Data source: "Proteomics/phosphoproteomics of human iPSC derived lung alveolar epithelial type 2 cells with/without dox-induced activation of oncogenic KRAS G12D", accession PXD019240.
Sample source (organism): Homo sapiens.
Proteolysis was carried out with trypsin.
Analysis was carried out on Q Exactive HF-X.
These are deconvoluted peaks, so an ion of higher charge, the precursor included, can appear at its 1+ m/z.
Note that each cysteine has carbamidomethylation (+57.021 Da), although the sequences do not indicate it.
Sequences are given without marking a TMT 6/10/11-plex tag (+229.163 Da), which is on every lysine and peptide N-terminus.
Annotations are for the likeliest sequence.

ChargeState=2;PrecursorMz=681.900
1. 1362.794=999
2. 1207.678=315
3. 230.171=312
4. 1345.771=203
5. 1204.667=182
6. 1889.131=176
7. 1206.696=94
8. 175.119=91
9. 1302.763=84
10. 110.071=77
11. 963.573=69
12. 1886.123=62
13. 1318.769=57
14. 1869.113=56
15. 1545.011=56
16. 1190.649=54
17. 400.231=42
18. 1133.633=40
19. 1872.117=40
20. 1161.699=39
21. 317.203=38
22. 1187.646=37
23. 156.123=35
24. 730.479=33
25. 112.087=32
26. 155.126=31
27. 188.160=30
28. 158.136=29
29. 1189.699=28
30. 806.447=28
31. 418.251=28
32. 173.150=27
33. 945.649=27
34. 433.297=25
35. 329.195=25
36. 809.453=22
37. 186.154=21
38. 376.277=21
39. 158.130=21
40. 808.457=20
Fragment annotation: y_1 175.119; y_3 400.231; b_1 317.203; b_2 418.251; b_5 963.573; prec 1362.794; imm R-NH3 112.087; tag ion 230.171
Putative IDs: {"STMGKPQR": "very likely"}
Explained intensity: 45%
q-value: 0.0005
From protein: Large ribosomal subunit protein uL1 (RPL10A, P62906)
Residues: 208-215
Organism: Homo sapiens
Observed mass: 1361.785 Da